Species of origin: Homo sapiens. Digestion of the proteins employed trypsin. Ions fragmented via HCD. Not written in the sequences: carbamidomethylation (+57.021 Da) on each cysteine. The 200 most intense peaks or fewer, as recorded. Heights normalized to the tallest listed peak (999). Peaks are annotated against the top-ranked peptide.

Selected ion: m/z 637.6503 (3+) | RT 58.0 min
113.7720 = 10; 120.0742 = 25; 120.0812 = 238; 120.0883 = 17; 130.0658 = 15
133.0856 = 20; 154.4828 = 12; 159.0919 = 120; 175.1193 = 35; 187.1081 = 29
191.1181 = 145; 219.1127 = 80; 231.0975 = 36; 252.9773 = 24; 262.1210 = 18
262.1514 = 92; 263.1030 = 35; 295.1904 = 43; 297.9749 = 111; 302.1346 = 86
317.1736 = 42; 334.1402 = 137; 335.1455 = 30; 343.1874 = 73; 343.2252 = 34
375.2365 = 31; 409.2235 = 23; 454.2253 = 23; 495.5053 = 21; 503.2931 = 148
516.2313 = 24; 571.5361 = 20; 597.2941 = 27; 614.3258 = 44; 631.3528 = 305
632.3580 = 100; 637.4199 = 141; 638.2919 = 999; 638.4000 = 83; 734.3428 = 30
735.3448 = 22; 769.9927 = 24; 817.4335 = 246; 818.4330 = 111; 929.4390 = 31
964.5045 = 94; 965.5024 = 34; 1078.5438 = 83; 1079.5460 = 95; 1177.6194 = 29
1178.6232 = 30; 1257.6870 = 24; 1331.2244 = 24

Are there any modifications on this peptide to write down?
No modification to report.

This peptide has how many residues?
16 residues in total.

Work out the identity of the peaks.
175.1193 = y1, 262.1514 = y2, 375.2365 = y3, 503.2931 = y4, 631.3528 = y5, 817.4335 = y6, 409.2235 = y6²⁺, 964.5045 = y7, 1078.5438 = y8, 1177.6194 = y9, 219.1127 = b2, 334.1402 = b3, 734.3428 = b7, 614.3258 = y5-NH3, 929.4390 = b9-H2O, 191.1181 = a2, 231.0975 = int(TE), 262.1210 = int(NF), 263.1030 = int(FD), 302.1346 = int(TEA), 120.0812 = imm. F, 159.0919 = imm. W, 335.1455 = b3 M+1, 632.3580 = y5 M+1, 735.3448 = b7 M+1, 818.4330 = y6 M+1, 965.5024 = y7 M+1, 1079.5460 = y8 M+1, 1178.6232 = y9 M+1

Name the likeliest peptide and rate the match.
AFDVTEAVNFWQQLSR, 0.99

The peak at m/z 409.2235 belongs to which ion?
The signal at m/z 409.2235 is annotated y6²⁺: the last 6 residues (WQQLSR), charge 2+.

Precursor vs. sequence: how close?
The mass error is -1.7 ppm, as the calculated m/z is 637.6514.

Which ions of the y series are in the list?
y1, y2, y3, y4, y5, y6, y7, y8 and y9.